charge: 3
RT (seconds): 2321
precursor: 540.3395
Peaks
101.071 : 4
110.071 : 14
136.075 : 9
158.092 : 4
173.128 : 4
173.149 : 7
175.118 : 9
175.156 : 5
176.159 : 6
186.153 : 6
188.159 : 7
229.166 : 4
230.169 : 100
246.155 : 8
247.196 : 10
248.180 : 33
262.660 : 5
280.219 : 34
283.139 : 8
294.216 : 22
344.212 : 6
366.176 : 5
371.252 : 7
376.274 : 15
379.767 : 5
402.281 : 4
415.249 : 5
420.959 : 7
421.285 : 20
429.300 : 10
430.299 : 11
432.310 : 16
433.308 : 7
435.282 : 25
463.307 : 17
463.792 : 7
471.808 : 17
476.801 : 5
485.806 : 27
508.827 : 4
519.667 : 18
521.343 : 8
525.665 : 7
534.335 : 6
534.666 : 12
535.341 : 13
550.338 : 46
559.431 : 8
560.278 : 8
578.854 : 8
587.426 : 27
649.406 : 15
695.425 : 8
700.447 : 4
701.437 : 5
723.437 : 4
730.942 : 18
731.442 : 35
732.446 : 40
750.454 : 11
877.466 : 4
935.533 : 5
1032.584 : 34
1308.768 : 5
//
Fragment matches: 376.274 = y1, 463.307 = y2, 550.338 = y3, 649.406 = y4, 750.454 = y5, 935.533 = y7, 1032.584 = y8, 587.426 = b1, 294.216 = b1++, 371.252 = b3++, 435.282 = b4++, 485.806 = b5++, 535.341 = b6++, 578.854 = b7++, 732.446 = y5-H2O, 476.801 = b5-H2O++, 559.431 = a1, 534.335 = parent-H2O+++, 534.666 = parent-NH3+++, 283.139 = internal PGQ, 101.071 = immonium Q, 230.169 = cleaved tag
Sequence: (+229.16)-K(+229.16)PGQTVSSK(+229.16)
Assignment confidence: confident, 99%
Could also be: n/a
Modified residues: a TMT 6/10/11-plex tag on the N-terminus, a TMT 6/10/11-plex tag on K1 and a TMT 6/10/11-plex tag on K9
Molecular formula: C63[13C]12H130N15[15N]3O20
Theoretical neutral mass: 1618.0022 Da
Matched intensity: 53%
Bonds covered: 8 of 8
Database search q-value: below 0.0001
Measured neutral mass: 1617.997 Da

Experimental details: The sample material stems from Mus musculus. Conditions of this sample: material: CD4+ T cell blasts; extract: streptavidin affinity purification; mixed: p110δ-AviTag vs control pull-down, unstimulated vs TCR-stimulated. Peptides were generated by digestion with trypsin. Spectra were recorded on Q Exactive Plus using HCD fragmentation.